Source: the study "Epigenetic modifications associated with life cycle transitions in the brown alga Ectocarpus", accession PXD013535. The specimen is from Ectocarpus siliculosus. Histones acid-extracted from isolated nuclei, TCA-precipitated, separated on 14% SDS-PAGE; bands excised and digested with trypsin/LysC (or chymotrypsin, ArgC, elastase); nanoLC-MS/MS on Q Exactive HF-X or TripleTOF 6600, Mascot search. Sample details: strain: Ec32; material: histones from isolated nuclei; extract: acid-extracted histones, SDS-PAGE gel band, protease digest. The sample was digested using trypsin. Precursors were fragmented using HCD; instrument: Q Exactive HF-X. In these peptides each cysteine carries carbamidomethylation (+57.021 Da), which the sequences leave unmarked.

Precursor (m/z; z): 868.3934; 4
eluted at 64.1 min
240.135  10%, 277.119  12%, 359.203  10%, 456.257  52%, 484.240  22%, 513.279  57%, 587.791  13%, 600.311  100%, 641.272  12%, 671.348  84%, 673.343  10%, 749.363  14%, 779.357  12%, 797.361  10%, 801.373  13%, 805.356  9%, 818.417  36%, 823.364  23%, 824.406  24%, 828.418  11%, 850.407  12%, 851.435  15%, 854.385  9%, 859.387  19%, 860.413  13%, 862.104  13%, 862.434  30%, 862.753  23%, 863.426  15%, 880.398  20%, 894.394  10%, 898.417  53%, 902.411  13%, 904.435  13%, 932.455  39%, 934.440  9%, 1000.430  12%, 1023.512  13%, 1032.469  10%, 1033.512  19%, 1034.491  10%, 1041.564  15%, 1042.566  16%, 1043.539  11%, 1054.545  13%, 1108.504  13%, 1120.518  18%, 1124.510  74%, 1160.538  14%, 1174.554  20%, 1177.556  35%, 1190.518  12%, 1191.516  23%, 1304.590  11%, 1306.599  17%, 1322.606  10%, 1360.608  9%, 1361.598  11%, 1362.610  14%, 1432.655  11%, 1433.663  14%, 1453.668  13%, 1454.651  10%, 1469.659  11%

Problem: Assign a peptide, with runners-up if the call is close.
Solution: KEPEPESTPEPTFSSDTSAFEGSTNFASGPPSR
Posterior probability: 0.99

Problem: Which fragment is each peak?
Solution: b2-H2O = 240.135 | int FE = 277.119 | y3 = 359.203 | y4 = 456.257 | b4 = 484.240 | y5 = 513.279 | y6 = 600.311 | y7 = 671.348 | b7-H2O = 779.357 | b7 = 797.361 | y8 = 818.417 | b8-H2O = 880.398 | b8 = 898.417 | y9 = 932.455 | b19-H2O++ = 1000.430 | y10 = 1033.512 | b10 = 1124.510 | y12-NH3 = 1160.538 | y12 = 1177.556 | b12-H2O = 1304.590 | y13 = 1306.599 | b12 = 1322.606 | y14 = 1453.668 | b13 = 1469.659

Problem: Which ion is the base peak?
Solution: For m/z 600.311, the assignment is y6: the last 6 residues (SGPPSR), charge 1+.

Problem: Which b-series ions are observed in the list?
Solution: b4, b7, b8, b10, b12 and b13.

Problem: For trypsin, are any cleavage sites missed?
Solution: No cut occurred after K1, so the count is 1.